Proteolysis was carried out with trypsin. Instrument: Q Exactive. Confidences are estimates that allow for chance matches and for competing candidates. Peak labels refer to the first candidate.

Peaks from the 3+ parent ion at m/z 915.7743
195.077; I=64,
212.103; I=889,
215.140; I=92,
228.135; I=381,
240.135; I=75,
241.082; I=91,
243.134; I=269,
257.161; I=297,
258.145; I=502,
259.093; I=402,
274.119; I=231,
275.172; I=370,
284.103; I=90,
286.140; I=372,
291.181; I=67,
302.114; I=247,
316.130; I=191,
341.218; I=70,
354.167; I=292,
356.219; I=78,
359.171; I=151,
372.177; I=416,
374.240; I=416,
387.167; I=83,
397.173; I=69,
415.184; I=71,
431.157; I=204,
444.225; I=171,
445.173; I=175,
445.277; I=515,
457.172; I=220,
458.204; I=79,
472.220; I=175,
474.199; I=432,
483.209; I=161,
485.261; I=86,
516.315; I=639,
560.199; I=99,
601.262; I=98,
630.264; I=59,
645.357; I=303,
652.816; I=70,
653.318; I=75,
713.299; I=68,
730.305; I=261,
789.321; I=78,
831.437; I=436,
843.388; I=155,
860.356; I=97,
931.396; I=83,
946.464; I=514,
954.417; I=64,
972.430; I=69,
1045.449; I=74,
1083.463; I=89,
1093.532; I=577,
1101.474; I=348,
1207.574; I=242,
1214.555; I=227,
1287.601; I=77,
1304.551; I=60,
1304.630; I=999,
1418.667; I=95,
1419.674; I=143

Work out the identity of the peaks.
275.172 y2, 374.240 y3, 445.277 y4, 516.315 y5, 645.357 y6, 831.437 y7, 946.464 y8, 1093.532 y9, 1207.574 y10, 1304.630 y11, 652.816 y11 2+, 1418.667 y12, 286.140 b3, 472.220 b4, 601.262 b5, 730.305 b6, 843.388 b7, 972.430 b8, 1101.474 b9, 1214.555 b10, 257.161 y2-H2O, 1287.601 y11-NH3, 954.417 b8-H2O, 1083.463 b9-H2O, 258.145 a3, 444.225 a4, 212.103 internal NP, 215.140 internal EL-CO, 228.135 internal LN, 241.082 internal EE-H2O, 243.134 internal EL, 259.093 internal EE, 274.119 internal DW-CO, 302.114 internal DW, 316.130 internal WE, 341.218 internal LLN, 354.167 internal EEL-H2O, 356.219 internal ELL, 359.171 internal PNF, 372.177 internal EEL, 387.167 internal WEA, 431.157 internal DWE, 445.173 internal WEE, 458.204 internal WEAA, 474.199 internal PNFD, 485.261 internal LEEL, 560.199 internal DWEE, 789.321 internal PNFDWE, 653.318 y11 2+ M+1, 1419.674 y12 M+1

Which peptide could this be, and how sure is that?
GLDWEELEELLNPNFDWEAAVQK
Posterior probability: 0.99

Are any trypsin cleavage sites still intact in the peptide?
It has none.

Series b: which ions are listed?
b3, b4, b5, b6, b7, b8, b9 and b10.

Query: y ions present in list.
y2, y3, y4, y5, y6, y7, y8, y9, y10, y11 and y12.